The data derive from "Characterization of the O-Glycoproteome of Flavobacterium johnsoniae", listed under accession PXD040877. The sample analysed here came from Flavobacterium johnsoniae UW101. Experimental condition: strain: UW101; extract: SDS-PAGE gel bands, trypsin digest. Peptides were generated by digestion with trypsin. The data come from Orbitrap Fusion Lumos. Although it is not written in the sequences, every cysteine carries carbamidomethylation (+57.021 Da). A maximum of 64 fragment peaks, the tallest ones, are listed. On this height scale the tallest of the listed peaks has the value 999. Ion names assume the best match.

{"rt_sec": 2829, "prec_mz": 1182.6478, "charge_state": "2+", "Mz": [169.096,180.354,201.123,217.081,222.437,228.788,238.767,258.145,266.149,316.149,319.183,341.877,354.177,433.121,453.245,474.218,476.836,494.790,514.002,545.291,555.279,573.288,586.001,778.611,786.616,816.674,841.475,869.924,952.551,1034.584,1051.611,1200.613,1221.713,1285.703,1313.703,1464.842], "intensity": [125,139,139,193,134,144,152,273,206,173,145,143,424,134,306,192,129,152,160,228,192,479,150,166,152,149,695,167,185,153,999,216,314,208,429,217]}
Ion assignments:
169.10,int PA
201.12,int VT
217.08,b2
258.15,y2-H2O
316.15,b3
354.18,int PAAN
453.25,int PAANV
474.22,b5
545.29,a6
555.28,b6-H2O
573.29,b6
841.48,y8
1034.58,y10-NH3
1051.61,y10
1200.61,b12
1221.71,y12
1285.70,a13
1313.70,b13
1464.84,y14
Candidate sequences:
* TDVTGVVLDDKGIPLPAANVLEK | good
Molecular formula: C105H178N26O35 | Calculated mass: 2363.2948 Da | Error: -5.8 ppm | Explained intensity: 70% | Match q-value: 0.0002 | From protein: SusC-like TonB-dependent receptor (Fjoh_3127, A5FF77) | Location: 24-46 | Organism: Flavobacterium johnsoniae | Precursor neutral mass: 2363.281 Da | Residues whose order the peaks leave open: T1-D2, T4-G5, V7-D9, D10-K11, P14-L15, P16-K23